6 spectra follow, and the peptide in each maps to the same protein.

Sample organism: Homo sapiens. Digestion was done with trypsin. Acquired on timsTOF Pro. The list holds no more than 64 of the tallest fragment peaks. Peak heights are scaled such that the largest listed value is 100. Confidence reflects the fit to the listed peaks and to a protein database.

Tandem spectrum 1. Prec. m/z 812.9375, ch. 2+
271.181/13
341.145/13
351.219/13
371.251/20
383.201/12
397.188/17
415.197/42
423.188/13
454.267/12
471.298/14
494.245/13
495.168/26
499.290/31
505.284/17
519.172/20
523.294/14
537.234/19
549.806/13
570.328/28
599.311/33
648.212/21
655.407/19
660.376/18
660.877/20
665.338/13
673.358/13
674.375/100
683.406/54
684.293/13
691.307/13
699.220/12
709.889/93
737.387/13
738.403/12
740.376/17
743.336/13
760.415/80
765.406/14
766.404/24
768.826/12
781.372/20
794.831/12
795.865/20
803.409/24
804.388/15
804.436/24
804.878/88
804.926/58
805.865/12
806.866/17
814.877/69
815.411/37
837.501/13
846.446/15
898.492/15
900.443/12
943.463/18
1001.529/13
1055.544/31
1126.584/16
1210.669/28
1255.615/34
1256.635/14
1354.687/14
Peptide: KAAVEALQSQALHATS
Probability: 99%
Could also be: none close
Fragment assignments: 674.375 b13 2+, 709.889 b14 2+, 760.415 b15 2+, 683.406 b7, 415.197 y4, 1255.615 y12, 599.311 y6, 499.290 b5, 1055.544 y10, 1210.669 b12, 570.328 b6, 804.436 p-NH3 2+, 397.188 y4-H2O, 740.376 y15-NH3 2+, 1126.584 y11, 898.492 b9, 1354.687 y13, 271.181 b3

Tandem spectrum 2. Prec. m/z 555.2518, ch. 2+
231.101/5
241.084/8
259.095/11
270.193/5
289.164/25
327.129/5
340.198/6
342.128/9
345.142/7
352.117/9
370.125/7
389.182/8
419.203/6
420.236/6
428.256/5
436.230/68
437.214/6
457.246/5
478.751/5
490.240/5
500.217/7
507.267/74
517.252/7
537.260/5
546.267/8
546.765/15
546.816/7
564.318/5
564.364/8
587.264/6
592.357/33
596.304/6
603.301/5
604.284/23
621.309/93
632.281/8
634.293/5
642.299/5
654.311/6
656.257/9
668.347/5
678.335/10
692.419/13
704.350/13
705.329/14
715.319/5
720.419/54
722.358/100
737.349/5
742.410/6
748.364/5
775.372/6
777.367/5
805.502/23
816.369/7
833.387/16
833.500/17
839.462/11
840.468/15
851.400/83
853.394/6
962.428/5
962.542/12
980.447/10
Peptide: EEETNAFNR
Probability: 99%
Could also be: none close
Fragment assignments: 722.358 y6, 621.309 y5, 851.400 y7, 507.267 y4, 436.230 y3, 289.164 y2, 604.284 y5-NH3, 833.387 y7-H2O, 705.329 y6-NH3, 704.350 y6-H2O, 259.095 b2, 980.447 y8, 656.257 b6-H2O, 241.084 b2-H2O, 345.142 int(ETN), 370.125 b3-H2O, 419.203 y3-NH3, 490.240 y4-NH3, 962.428 y8-H2O, 327.129 int(ETN-H2O)

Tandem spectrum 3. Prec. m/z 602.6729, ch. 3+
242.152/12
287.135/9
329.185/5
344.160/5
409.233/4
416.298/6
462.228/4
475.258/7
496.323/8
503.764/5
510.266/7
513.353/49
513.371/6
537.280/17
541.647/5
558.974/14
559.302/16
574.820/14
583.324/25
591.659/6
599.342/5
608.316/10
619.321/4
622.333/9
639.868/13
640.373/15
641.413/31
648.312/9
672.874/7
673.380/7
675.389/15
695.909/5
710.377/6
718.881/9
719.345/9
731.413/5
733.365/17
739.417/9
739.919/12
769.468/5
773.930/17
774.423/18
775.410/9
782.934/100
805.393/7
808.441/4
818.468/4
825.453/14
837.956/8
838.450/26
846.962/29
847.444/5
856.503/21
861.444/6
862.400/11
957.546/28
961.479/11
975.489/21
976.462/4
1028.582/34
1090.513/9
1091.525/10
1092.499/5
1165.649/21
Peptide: LQSQALHATSQQPLRK
Probability: 99%
Could also be: none close
Fragment assignments: 782.934 y14 2+, 513.353 y4, 1028.582 y9, 641.413 y5, 846.962 y15 2+, 957.546 y8, 838.450 y15-NH3 2+, 583.324 y10 2+, 1165.649 y10, 856.503 y7, 774.423 y14-NH3 2+, 773.930 y14-H2O 2+, 675.389 y12 2+, 640.373 y11 2+ isotope, 574.820 y10-NH3 2+, 639.868 y11 2+, 242.152 b2, 739.919 y13 2+ isotope, 739.417 y13 2+, 287.135 int(SQA), 837.956 y15-H2O 2+, 496.323 y4-NH3, 510.266 b5-H2O, 416.298 y3, 329.185 b3, 344.160 int(QSQ), 769.468 y6

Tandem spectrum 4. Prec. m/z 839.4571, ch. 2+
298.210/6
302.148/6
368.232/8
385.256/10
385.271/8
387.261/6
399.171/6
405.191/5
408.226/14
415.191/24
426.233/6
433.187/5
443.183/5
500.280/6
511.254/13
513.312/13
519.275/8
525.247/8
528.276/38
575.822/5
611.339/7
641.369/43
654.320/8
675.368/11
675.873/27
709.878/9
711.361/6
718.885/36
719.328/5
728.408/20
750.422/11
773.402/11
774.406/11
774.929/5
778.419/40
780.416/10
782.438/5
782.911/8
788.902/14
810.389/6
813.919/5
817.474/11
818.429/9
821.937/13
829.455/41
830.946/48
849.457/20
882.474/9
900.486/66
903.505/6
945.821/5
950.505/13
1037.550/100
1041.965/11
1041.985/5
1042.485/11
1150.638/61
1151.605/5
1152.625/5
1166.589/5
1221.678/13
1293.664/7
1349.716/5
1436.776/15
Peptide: LQSQALHATSQQPLR
Probability: 99%
Could also be: none close
Fragment assignments: 1037.550 b10, 900.486 y8, 1150.638 y10, 830.946 p-NH3 2+, 641.369 b6, 829.455 y7, 778.419 b7, 528.276 b5, 718.885 y13 2+, 415.191 int(QSQA), 728.408 y6, 849.457 b8, 1436.776 y13, 950.505 b9, 513.312 y4, 1221.678 y11, 511.254 b5-NH3, 675.368 y12 2+, 750.422 a7, 774.406 y14-NH3 2+, 385.256 y3, 882.474 y8-H2O, 709.878 y13-H2O 2+, 368.232 y3-NH3, 519.275 b10 2+, 782.911 y14 2+, 611.339 y11 2+, 1293.664 b12, 500.280 a5, 575.822 y10 2+, 1349.716 y12

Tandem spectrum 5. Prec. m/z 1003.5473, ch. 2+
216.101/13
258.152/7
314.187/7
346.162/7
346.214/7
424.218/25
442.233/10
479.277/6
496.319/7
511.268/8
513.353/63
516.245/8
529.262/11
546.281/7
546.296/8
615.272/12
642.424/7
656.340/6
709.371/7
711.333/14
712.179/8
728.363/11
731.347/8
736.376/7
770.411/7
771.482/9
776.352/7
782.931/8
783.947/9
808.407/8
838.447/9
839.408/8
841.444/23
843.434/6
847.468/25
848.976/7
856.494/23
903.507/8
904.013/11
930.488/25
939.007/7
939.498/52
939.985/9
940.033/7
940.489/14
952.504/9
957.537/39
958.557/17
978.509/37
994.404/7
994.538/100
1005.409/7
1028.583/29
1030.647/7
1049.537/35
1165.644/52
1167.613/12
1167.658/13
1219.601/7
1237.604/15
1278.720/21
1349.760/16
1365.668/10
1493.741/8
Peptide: EALQSQALHATSQQPLRK
Probability: 99%
Could also be: none close
Fragment assignments: 994.538 p-H2O 2+, 513.353 y4, 1165.644 y10, 957.537 y8, 978.509 b9, 1049.537 b10, 1028.583 y9, 424.218 b4-H2O, 930.488 b17 2+, 841.444 b8, 856.494 y7, 1278.720 y11, 1349.760 y12, 1237.604 b12, 711.333 b7-NH3, 529.262 b5, 728.363 b7, 904.013 y16 2+ isotope, 1365.668 b13, 442.233 b4, 838.447 y15-NH3 2+, 1493.741 b14, 782.931 y14 2+, 903.507 y16 2+, 496.319 y4-NH3, 939.007 y17 2+, 1219.601 b12-H2O, 843.434 b16-H2O 2+

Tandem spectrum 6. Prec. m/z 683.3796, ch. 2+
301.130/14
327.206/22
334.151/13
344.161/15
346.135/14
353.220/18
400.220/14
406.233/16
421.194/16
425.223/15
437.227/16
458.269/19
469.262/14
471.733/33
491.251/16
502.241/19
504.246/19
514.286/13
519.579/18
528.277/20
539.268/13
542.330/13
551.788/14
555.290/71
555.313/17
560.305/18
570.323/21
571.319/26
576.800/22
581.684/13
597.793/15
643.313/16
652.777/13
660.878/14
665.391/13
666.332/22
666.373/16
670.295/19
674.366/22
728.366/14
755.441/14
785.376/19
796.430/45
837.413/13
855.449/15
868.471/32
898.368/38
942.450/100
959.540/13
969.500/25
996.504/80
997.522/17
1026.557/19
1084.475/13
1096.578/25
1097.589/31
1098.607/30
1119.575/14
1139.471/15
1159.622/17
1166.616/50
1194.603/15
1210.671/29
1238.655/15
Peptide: KAAVEALQSQALH
Probability: 99%
Could also be: none close
Fragment assignments: 996.504 y9, 555.290 y5, 1166.616 y11, 796.430 y7, 1097.589 b11, 1210.671 b12, 666.332 y6-NH3, 674.366 p-H2O 2+, 570.323 b6, 1026.557 b10, 353.220 b4-NH3, 666.373 b7-NH3, 406.233 b8 2+, 400.220 int(ALQS), 542.330 a6, 665.391 b7-H2O

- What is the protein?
  Septin-8 (SEPTIN8, Q92599).

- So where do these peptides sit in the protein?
  EEETNAFNR (392-400), KAAVEALQSQALH (402-414), KAAVEALQSQALHATS (402-417), EALQSQALHATSQQPLRK (406-423), LQSQALHATSQQPLR (408-422), LQSQALHATSQQPLRK (408-423).

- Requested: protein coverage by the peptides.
  Covered: 31 of 483 residues = 6%.